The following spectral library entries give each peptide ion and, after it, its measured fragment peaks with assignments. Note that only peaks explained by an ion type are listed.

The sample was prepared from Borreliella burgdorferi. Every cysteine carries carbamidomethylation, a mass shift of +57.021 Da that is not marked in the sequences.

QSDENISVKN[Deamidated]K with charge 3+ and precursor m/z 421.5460
	87.055 5 = Imm-N
	88.039 9 = Imm-D
	101.071 10 = a1
	102.055 16 = Imm-E
	129.102 100 = y1-H2O
	130.086 17 = y1-NH3
	147.113 36 = y1
	198.088 6 = b2-H2O
	199.071 12 = b2-NH3
	244.129 10 = y2-H2O
	245.112 5 = y2-NH3
	262.140 42 = y2
	288.671 5 = y5++
	313.116 6 = b3-H2O
	314.099 7 = b3-NH3
	345.214 6 = y6++
	359.119 7 = internal-DEN
	372.225 8 = y3-H2O
	390.235 29 = y3
	430.230 5 = internal-SVKN[Deamidated]
	442.157 10 = b4-H2O
	457.751 12 = y8-H2O++
	489.304 11 = y4
	556.201 38 = b5-H2O
	558.326 6 = y5-H2O
	576.336 47 = y5
	689.419 6 = y6
	803.463 6 = y7
How sure: 99%

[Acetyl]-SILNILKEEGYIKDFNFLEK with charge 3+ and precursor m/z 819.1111
	120.081 44 = Imm-F
	129.102 100 = y1-H2O
	130.087 15 = y1-NH3
	136.076 22 = Imm-Y
	147.113 28 = y1
	215.139 22 = a2
	225.124 55 = b2-H2O
	243.134 65 = b2
	258.145 22 = y2-H2O
	276.156 19 = y2
	341.219 14 = internal-ILN
	356.219 45 = b3
	470.262 26 = b4
	583.344 14 = b5
	797.417 16 = y6
	880.453 20 = y14++
	894.436 15 = y7-H2O
	912.447 29 = y7
	936.995 19 = y15++
	937.496 29 = y15++ M+1
	1040.541 36 = y8
	1050.549 13 = y17++
	1051.057 25 = y17++ M+1
	1302.700 16 = b11
	1373.709 18 = y11
	1631.798 21 = y13
How sure: 99%

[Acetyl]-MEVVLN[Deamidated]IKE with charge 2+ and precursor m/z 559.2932
	84.045 4 = Imm-E-H2O
	84.081 20 = Imm-K-NH3
	86.096 100 = Imm-L/I
	102.055 10 = Imm-E
	258.146 32 = y2-H2O
	276.156 34 = y2
	342.203 23 = internal-LN[Deamidated]I
	384.156 33 = b3-H2O
	389.241 34 = y3
	402.166 17 = b3
	501.238 9 = b4
	617.352 56 = y5
	716.419 50 = y6
How sure: 99%